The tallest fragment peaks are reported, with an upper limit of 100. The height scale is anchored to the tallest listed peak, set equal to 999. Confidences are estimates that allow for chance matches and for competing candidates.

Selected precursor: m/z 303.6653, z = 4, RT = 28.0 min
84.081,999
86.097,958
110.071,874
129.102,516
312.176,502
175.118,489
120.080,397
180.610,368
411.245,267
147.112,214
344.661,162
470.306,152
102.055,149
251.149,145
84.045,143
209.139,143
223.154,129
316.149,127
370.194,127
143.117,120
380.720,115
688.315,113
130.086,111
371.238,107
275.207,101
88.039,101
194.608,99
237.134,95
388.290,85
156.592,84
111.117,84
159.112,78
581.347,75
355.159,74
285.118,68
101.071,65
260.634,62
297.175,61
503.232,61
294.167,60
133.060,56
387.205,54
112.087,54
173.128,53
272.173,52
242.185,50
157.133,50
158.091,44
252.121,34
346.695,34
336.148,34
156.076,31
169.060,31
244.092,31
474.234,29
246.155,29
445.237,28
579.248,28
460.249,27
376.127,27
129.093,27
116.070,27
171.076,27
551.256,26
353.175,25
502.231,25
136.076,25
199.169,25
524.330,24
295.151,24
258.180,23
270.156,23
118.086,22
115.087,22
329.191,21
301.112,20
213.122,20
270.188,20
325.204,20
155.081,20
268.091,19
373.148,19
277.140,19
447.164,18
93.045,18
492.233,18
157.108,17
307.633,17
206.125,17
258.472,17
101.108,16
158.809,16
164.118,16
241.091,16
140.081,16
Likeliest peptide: HLHDQGIVHR (0.99)
Modified residues: none
Monoisotopic mass: 1210.6319 Da
Precursor error: +0.1 ppm
Explained intensity: 51%
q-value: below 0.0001
Order not shown by the fragments: H1-L2
Fragment annotation: imm Q-17 84.045, imm L/I 86.097, imm D 88.039, imm Q 101.071, imm H 110.071, imm R-17 112.087, y2^2 156.592, y1-18 157.108, y1-17 158.091, y1 175.118, b3^2 194.608, y3^2 206.125, internal VH-28 209.139, a2 223.154, internal VH 237.134, internal DQ 244.092, b2 251.149, b4^2 252.121, y2-18 294.167, y2-17 295.151, internal DQG 301.112, b5-17^2 307.633, y2 312.176, b5^2 316.149, b6-17^2 336.148, b6^2 344.661, y6-17^2 346.695, b3-18 370.194, y3 411.245, b4 503.232, y4 524.330, y5 581.347, b6 688.315

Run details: The specimen is from Saccharomyces cerevisiae. Conditions of this sample: material: whole cell lysate, affinity pulldown eluate; medium: YPD; time: mid-exponential phase. The peptides come from proteins digested with trypsin. Spectra were acquired on Q Exactive.